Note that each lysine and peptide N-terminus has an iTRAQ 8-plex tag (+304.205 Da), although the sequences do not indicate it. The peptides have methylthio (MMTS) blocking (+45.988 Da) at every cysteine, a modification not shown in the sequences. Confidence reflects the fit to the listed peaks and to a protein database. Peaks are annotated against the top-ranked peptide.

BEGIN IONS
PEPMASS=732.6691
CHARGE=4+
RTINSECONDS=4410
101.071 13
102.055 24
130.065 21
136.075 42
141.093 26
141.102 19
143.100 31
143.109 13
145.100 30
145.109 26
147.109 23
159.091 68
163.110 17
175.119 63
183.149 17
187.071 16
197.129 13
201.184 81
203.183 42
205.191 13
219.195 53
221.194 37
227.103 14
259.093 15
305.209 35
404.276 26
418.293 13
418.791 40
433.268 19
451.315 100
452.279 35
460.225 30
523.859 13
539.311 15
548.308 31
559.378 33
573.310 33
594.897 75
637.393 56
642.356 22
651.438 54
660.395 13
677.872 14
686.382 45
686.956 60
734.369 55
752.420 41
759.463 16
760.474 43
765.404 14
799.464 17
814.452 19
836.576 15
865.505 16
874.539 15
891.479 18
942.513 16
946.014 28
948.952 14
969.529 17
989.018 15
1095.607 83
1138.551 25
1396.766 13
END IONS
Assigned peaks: [(451.315, "y1"), (637.393, "y2"), (752.420, "y3"), (865.505, "y4"), (404.276, "b1"), (836.576, "b2"), (418.791, "b2(2+)"), (523.859, "b4(2+)"), (559.378, "b5(2+)"), (594.897, "b6(2+)"), (651.438, "b7(2+)"), (686.956, "b8(2+)"), (760.474, "b9(2+)"), (989.018, "y15-H2O(2+)"), (102.055, "immonium E"), (159.091, "immonium W"), (305.209, "cleaved tag")]
Candidate sequences:
* VKPLAALAM[+15.9949]IDEGELDWK (99%)
Modified residues: oxidation on M9
Mass error: -4.5 ppm
Intensity explained: 36%
Bonds covered: 12 of 17
Precursor neutral mass: 2926.647 Da
Residues whose order the peaks leave open: P3-L4, I10-E14

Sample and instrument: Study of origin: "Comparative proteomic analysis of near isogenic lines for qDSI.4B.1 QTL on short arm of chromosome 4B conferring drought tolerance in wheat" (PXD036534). Source species: Triticum aestivum. Experimental condition: strain: near-isogenic line pair qDSI.4B.1-8; material: flag leaf; time: 7 days after anthesis; fraction: 8. Protease for the digest: trypsin. The mass spectrometer was Q Exactive HF.